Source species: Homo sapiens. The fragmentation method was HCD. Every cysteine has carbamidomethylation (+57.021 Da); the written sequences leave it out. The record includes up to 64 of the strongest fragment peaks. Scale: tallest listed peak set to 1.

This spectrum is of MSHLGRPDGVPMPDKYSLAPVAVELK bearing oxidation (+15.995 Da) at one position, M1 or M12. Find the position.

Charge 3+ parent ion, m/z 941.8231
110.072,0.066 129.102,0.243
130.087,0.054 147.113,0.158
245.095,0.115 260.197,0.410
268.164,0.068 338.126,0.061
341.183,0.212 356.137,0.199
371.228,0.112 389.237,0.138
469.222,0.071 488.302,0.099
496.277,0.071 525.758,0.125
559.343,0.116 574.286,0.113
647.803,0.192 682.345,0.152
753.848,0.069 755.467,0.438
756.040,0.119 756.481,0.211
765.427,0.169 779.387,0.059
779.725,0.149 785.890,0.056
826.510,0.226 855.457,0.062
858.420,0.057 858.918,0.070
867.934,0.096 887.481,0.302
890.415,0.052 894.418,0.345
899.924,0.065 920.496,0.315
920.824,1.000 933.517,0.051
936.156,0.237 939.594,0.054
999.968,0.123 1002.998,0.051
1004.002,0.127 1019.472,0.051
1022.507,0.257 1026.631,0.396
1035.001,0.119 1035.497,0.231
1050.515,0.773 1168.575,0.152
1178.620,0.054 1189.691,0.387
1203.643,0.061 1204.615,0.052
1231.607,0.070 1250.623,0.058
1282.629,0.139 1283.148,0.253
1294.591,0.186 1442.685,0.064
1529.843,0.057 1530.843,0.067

The residue carrying it is M12: MSHLGRPDGVPM(+15.99)PDKYSLAPVAVELK. Agreement with y16²⁺ at 887.481, b8 at 894.418 and b10 at 1050.515 is found for M12 but not for M1.

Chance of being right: 99%
Fragment assignments:
* 147.113 = y1
* 260.197 = y2
* 389.237 = y3
* 488.302 = y4
* 559.343 = y5
* 755.467 = y7
* 826.510 = y8
* 939.594 = y9
* 1026.631 = y10
* 1189.691 = y11
* 1529.843 = y14
* 765.427 = y14²⁺
* 887.481 = y16²⁺
* 356.137 = b3
* 469.222 = b4
* 682.345 = b6
* 779.387 = b7
* 894.418 = b8
* 1050.515 = b10
* 525.758 = b10²⁺
* 574.286 = b11²⁺
* 1294.591 = b12
* 647.803 = b12²⁺
* 753.848 = b14²⁺
* 1035.001 = b19²⁺
* 1168.575 = b22²⁺
* 1282.629 = b24²⁺
* 129.102 = y1-H2O
* 130.087 = y1-NH3
* 371.228 = y3-H2O
* 338.126 = b3-H2O
* 1442.685 = b14-CH4SO
* 890.415 = b16-H2O²⁺
* 936.156 = p-NH3³⁺
* 245.095 = internal PM(+15.99)
* 268.164 = internal APV
* 341.183 = internal PDK
* 496.277 = internal PVAVE
* 110.072 = imm. H
* 1035.497 = b19²⁺ 13C
* 1530.843 = y14 13C